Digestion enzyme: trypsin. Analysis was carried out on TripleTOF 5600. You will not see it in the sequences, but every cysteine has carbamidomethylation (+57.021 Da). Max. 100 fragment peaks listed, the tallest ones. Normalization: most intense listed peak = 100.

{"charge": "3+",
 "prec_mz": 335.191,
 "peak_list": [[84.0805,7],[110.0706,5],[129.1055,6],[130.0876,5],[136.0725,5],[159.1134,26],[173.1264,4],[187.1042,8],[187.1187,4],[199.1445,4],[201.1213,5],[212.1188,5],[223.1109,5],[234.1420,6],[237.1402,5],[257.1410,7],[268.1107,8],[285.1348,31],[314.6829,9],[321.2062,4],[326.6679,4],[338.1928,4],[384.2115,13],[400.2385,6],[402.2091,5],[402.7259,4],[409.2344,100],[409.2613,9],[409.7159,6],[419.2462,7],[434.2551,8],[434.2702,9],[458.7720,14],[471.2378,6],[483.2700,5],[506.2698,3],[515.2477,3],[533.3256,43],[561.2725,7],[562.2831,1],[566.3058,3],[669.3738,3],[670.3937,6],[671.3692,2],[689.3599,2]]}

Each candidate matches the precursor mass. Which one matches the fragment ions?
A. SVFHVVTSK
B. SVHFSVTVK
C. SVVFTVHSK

It is A, SVFHVVTSK. Matched fragment ions of the b and y series: 9 for A, 5 for B and 4 for C.

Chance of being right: 99%
Explained peaks: 84.0805 (imm. K-17); 110.0706 (imm. H); 130.0876 (y1-17); 159.1134 (a2); 187.1042 (b2); 199.1445 (internal VV); 234.1420 (y2); 257.1410 (internal FH-28); 285.1348 (internal FH); 409.2344 (y7^2); 434.2551 (y4); 458.7720 (y8^2); 471.2378 (b4); 483.2700 (internal VFHV); 533.3256 (y5); 669.3738 (b6); 670.3937 (y6)